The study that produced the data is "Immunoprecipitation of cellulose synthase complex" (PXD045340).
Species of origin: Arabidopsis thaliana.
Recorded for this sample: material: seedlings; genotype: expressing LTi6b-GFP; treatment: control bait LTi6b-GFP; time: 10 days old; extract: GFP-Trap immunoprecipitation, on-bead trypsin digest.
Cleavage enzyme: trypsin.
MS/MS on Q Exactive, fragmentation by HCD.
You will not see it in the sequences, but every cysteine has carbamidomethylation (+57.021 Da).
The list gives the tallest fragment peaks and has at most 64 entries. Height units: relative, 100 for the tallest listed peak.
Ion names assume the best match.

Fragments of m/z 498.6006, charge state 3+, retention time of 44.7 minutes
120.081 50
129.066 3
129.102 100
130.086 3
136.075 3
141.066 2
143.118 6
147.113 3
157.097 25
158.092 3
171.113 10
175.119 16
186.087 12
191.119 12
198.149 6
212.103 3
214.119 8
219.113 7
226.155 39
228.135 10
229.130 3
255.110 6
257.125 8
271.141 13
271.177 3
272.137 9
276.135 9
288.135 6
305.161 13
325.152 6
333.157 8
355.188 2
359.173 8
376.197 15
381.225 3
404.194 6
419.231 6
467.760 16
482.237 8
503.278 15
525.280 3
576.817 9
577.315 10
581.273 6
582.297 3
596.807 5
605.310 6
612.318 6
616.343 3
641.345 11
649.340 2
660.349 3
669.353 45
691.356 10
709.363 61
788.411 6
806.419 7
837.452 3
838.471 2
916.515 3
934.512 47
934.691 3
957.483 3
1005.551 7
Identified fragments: 120.081 is immonium F, 129.066 is int(GA), 129.102 is a1, 130.086 is y1-17, 147.113 is y1, 157.097 is b1, 186.087 is int(GGA), 191.119 is y3(2+), 214.119 is b2, 219.113 is int(AF), 226.155 is int(PK), 271.141 is b3, 276.135 is int(GAF), 333.157 is int(GGAF), 355.188 is y7(2+), 381.225 is y3, 419.231 is y8(2+), 467.760 is y9(2+), 503.278 is y10(2+), 525.280 is y5, 576.817 is y11(2+), 577.315 is y11(2+) iso1, 596.807 is b13-18(2+), 660.349 is y14-18(2+), 669.353 is y14(2+), 691.356 is y7-18, 709.363 is y7, 837.452 is y8, 934.512 is y9, 1005.551 is y10
Match: [Carbamyl]-LGGAFAPKPSSGPHK (85%); else none of these (15%)
Monoisotopic mass: 1492.7787 Da
Error: +0.9 ppm
Explained intensity: 72%
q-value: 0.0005
Neutral mass: 1492.780 Da
Stretches of unproven order: P9-S10, S11-G12, P13-H14